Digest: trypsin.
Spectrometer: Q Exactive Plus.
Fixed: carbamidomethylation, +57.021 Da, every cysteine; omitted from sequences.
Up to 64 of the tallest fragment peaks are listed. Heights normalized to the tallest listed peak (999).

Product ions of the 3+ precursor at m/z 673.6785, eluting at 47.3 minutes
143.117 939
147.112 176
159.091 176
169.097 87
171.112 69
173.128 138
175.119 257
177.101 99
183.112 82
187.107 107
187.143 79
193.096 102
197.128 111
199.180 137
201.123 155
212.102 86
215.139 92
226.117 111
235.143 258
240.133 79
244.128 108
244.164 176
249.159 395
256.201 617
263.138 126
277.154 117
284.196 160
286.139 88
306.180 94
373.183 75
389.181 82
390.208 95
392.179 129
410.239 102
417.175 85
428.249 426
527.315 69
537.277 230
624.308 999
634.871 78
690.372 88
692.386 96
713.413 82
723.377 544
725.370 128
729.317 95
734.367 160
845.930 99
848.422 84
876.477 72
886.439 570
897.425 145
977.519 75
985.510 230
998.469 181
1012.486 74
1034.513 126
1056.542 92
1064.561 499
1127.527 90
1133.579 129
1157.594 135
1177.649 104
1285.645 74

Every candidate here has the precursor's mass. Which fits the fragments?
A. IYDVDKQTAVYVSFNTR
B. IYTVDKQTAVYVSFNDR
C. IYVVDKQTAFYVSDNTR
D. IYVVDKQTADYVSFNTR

Answer: A (IYDVDKQTAVYVSFNTR).

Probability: 99%
Ion assignments: y1 at 175.119, a2 at 249.159, b2 at 277.154, y3-NH3 at 373.183, y3 at 390.208, b3 at 392.179, y4 at 537.277, y5 at 624.308, y6 at 723.377, b6 at 734.367, y7 at 886.439, y8 at 985.510, b9 at 1034.513, y9 at 1056.542, b10 at 1133.579, y10 at 1157.594, y11 at 1285.645